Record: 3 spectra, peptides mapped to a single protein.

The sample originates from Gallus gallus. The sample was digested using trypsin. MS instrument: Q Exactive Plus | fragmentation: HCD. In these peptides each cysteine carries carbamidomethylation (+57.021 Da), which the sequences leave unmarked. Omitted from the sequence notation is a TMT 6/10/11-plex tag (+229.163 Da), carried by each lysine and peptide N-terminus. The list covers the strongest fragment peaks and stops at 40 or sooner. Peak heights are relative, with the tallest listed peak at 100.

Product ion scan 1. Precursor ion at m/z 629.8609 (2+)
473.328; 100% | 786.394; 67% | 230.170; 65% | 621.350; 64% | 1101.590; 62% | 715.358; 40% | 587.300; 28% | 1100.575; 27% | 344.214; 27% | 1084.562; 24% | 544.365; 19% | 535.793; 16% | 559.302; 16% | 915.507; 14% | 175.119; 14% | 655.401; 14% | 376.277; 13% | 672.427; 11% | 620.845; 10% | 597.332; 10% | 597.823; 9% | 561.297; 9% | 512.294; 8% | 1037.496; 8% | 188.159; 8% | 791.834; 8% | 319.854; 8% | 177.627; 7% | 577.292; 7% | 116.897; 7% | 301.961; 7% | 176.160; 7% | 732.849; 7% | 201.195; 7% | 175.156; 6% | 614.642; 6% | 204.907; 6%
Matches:
1. NNEQAPK - 99%
Marked peaks: 230.170 -> whole tag; 344.214 -> b1; 376.277 -> y1; 473.328 -> y2; 544.365 -> y3; 559.302 -> a3; 587.300 -> b3; 621.350 -> parent-NH3²⁺; 655.401 -> y4-NH3; 672.427 -> y4; 715.358 -> b4; 786.394 -> b5; 915.507 -> y6

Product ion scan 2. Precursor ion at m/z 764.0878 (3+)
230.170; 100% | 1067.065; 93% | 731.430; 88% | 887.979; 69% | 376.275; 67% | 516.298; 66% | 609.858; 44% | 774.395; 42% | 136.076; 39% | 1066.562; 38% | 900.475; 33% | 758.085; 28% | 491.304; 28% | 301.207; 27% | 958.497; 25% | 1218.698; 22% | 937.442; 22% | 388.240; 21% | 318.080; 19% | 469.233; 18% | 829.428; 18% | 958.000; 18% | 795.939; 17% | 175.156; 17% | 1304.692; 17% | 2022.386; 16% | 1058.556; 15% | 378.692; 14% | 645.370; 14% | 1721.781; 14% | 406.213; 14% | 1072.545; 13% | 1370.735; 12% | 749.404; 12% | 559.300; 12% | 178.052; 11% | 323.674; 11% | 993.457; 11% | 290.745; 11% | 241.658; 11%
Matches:
1. ASQPSEATAPSKADDK - 99%
Marked peaks: 230.170 -> whole tag; 301.207 -> b1; 376.275 -> y1; 388.240 -> b2; 491.304 -> y2; 516.298 -> b3; 609.858 -> y7²⁺; 645.370 -> y8²⁺; 731.430 -> y10²⁺; 758.085 -> parent-H2O³⁺; 795.939 -> y11²⁺; 829.428 -> b6; 887.979 -> y13²⁺; 900.475 -> b7; 958.000 -> b15²⁺; 958.497 -> b15²⁺ isotope; 1072.545 -> b9; 1218.698 -> y7

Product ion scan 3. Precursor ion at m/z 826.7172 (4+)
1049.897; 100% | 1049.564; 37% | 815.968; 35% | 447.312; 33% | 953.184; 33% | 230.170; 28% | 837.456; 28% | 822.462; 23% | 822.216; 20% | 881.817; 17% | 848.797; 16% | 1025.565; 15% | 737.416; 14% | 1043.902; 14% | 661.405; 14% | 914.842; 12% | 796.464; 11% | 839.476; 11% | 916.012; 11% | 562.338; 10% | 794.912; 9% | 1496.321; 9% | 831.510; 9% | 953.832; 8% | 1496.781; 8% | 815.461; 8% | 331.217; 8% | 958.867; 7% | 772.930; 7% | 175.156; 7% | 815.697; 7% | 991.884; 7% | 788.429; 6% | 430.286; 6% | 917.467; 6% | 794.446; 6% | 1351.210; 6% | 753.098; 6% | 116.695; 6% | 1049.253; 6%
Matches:
1. TVTQEEAQKAEPEKSEAVVDAK - 99%
Marked peaks: 230.170 -> whole tag; 331.217 -> b1; 430.286 -> b2; 447.312 -> y2; 562.338 -> y3; 661.405 -> y4; 737.416 -> b9²⁺; 753.098 -> b14³⁺; 772.930 -> b10²⁺; 788.429 -> b5; 796.464 -> y16³⁺; 815.968 -> y11²⁺; 822.216 -> parent-H2O⁴⁺; 822.462 -> parent-NH3⁴⁺; 831.510 -> y6; 837.456 -> b11²⁺; 839.476 -> y17³⁺; 848.797 -> b17³⁺; 881.817 -> b18³⁺; 914.842 -> b19³⁺; 916.012 -> y13²⁺; 917.467 -> b6; 953.184 -> b20³⁺; 958.867 -> y20³⁺; 991.884 -> y21³⁺

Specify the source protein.
Brain acid soluble protein 1 homolog (BASP1, P23614).

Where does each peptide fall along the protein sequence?
TVTQEEAQKAEPEKSEAVVDAK (82-103), NNEQAPK (109-115), ASQPSEATAPSKADDK (143-158).

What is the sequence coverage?
Covered: 45 of 244 residues = 18%.